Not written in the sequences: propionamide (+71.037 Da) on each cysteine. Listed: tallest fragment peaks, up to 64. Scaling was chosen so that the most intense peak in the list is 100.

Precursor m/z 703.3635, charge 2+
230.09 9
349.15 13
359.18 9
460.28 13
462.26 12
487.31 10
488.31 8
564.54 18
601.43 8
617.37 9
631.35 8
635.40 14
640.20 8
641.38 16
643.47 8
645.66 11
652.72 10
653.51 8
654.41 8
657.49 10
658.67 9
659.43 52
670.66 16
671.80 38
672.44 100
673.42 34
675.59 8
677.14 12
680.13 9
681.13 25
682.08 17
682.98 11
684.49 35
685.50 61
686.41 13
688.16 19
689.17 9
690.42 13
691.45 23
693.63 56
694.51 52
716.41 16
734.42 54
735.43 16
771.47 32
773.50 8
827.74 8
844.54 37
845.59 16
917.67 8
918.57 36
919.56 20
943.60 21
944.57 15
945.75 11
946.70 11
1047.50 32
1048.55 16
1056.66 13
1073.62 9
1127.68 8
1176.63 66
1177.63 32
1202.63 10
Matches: {"TKEEFVPLEEGK": 0.99}
Modifications: none
Organism: Clostridioides difficile
Observed mass: 1404.712 Da
Ion assignments: b2 (230.09), b3 (359.18), a4 (460.28), y4 (462.26), b4 (488.31), b5-18 (617.37), b5 (635.40), y6-18 (654.41), y6 (672.44), y6+i (673.42), b6-18 (716.41), b6 (734.42), b6+i (735.43), y7 (771.47), y8 (918.57), y8+i (919.56), y9 (1047.50), y9+i (1048.55), b9-17 (1056.66), b9 (1073.62), y10 (1176.63), y10+i (1177.63), b10 (1202.63)

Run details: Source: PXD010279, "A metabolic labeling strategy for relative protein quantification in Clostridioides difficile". Organism of origin: Clostridioides difficile 630. Sample details: strain: 630Δerm; material: cells; extract: cytosolic protein fraction; medium: brain heart infusion (BHI) complex medium; time: late exponential phase; internal standard: 15N-labelled cells grown on 15N-CDCM. Peptides were generated by digestion with trypsin. Instrument used: LTQ Orbitrap Velos. Fragmentation used: CID. Low-resolution MS/MS; allow 0.5 m/z on fragment masses.